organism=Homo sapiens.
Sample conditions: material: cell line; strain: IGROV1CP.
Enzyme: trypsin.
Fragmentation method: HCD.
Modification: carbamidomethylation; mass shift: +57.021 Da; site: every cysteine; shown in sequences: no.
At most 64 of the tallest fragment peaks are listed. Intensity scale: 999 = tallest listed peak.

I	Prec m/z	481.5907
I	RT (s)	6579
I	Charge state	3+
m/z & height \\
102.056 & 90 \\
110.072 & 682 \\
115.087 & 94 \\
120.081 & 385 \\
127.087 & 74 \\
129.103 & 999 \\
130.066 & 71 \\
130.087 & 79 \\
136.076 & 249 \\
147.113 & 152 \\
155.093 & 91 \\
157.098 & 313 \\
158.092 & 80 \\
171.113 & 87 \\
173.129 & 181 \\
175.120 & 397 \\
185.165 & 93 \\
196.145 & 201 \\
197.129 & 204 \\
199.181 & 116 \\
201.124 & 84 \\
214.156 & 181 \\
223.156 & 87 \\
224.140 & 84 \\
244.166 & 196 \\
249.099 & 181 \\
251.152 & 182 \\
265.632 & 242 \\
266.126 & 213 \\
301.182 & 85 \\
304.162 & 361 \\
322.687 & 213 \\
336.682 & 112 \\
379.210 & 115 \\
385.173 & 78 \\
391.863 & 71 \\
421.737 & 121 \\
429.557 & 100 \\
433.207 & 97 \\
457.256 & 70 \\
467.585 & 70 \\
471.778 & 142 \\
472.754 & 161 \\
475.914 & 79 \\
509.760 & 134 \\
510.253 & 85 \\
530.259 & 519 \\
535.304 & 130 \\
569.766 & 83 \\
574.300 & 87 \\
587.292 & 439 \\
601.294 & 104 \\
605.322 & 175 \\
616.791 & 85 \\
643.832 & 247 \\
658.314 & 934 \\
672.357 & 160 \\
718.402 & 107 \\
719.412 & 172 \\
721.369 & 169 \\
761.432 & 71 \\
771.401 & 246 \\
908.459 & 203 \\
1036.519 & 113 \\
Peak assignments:
- y1 +R, 175.12
- y2 +E, 304.16
- y3 +E, 433.21
- y4 +P, 530.26
- y4²⁺, 265.63
- y5 +A, 601.29
- y6 +G, 658.31
- y7 +L, 771.40
- y8 +H, 908.46
- y9 +Q, 1036.52
- y10²⁺ +H, 587.29
- y10³⁺, 391.86
- y11²⁺ +L, 643.83
- y11³⁺, 429.56
- b1 +[+43.0058]-I, 157.10
- b4 +LHQ, 535.30
- b5 +H, 672.36
- b5²⁺, 336.68
- b7²⁺ +LG, 421.74
- b8²⁺ +A, 457.26
- y1-NH3, 158.09
- y9-H2O²⁺, 509.76
- y9-NH3²⁺, 510.25
- a1, 129.10
- precursor-NH3³⁺, 475.91
- int LG, 171.11
- int LH-CO, 223.16
- int LH, 251.15
- int HQ, 266.13
- int LHQ, 379.21
- Imm-E, 102.06
- Imm-H, 110.07
Best candidate: [+43.0058]-ILHQHLGAPEER (prob. 99%)
PTMs: carbamylation on the N-terminus
Formula: C62H99N21O19
Error: +5.3 ppm
Share of listed intensity explained: 64%
Cleavages seen: 11 of 11
Protein: Myoferlin (MYOF, Q9NZM1)
Residues: 1715-1726
Residues the ladder does not order: none